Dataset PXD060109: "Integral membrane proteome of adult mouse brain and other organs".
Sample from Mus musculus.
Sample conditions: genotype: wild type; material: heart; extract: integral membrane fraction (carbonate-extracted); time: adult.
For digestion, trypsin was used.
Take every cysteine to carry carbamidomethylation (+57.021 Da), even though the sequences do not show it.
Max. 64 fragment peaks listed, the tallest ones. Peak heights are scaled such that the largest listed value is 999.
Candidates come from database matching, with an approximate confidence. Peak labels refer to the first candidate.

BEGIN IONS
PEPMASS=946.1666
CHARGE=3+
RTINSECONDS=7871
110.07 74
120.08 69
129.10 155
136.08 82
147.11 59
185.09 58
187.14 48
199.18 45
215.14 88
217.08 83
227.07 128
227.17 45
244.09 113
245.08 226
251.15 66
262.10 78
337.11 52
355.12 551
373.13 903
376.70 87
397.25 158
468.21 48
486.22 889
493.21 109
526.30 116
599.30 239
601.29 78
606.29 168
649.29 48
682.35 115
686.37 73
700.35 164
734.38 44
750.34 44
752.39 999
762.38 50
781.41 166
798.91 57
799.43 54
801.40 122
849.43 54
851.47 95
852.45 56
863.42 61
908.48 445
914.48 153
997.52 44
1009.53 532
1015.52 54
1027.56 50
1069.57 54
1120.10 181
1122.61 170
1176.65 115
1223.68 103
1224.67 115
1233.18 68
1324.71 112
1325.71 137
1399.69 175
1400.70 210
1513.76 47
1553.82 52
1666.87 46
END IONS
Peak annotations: {"110.07": "Imm-H", "129.10": "y1-H2O+", "147.11": "y1+", "187.14": "IT-CO internal", "199.18": "LI-CO internal", "215.14": "IT internal", "217.08": "a2+", "227.07": "b2-H2O+", "227.17": "LI internal", "245.08": "b2+", "251.15": "HI internal", "355.12": "b3-H2O+", "373.13": "b3+", "376.70": "y6++", "397.25": "y3+", "468.21": "b4-H2O+", "486.22": "b4+", "493.21": "PEEH internal", "526.30": "y4+", "599.30": "b5+", "606.29": "PEEHI internal", "682.35": "b6-H2O+", "700.35": "b6+", "734.38": "y6-H2O+", "752.39": "y6+", "781.41": "b7-H2O+", "798.91": "b14-NH3++", "849.43": "b15-NH3++", "851.47": "y7+", "908.48": "y8+", "914.48": "b16++", "1009.53": "y9+", "1122.61": "y10+", "1324.71": "y12+", "1325.71": "y12+ 13C", "1399.69": "b12+", "1400.70": "b12+ 13C"}
Ranked matches:
- (+27.99)-DTQLITVDEKLDITTLTGVPEEHIK 0.80
- DT(+27.99)QLITVDEKLDITTLTGVPEEHIK 0.10
Source protein: NADH dehydrogenase [ubiquinone] iron-sulfur protein 4, mitochondrial (Ndufs4, Q9CXZ1) | Position in protein: 49-73 | Organism: Mus musculus